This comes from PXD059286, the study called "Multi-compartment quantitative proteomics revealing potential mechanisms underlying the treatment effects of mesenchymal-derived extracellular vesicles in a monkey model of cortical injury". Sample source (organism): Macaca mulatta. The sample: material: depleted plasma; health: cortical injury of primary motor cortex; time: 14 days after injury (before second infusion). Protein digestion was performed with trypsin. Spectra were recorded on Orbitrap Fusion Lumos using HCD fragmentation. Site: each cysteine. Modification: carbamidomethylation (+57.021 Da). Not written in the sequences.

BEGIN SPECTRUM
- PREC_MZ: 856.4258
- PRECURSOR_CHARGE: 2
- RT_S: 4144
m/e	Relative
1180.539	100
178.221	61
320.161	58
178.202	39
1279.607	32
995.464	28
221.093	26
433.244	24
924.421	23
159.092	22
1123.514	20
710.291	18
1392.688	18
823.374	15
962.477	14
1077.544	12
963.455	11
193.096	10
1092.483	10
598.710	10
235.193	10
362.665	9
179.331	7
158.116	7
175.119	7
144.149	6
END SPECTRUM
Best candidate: GYVLVGQATLSCSNSR
Posterior probability: 99%
Calculated mass: 1710.8359 Da
Explained intensity: 63%
Cleavages seen: 10 of 15
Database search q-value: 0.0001
Neutral mass: 1710.837 Da
Order not shown by the fragments: G1-Y2, S11-S15
Peak assignments: y1 = 175.119, y6 = 710.291, y7 = 823.374, y8 = 924.421, y9 = 995.464, y10 = 1123.514, y11 = 1180.539, y12 = 1279.607, y13 = 1392.688, b2 = 221.093, b3 = 320.161, b4 = 433.244, a2 = 193.096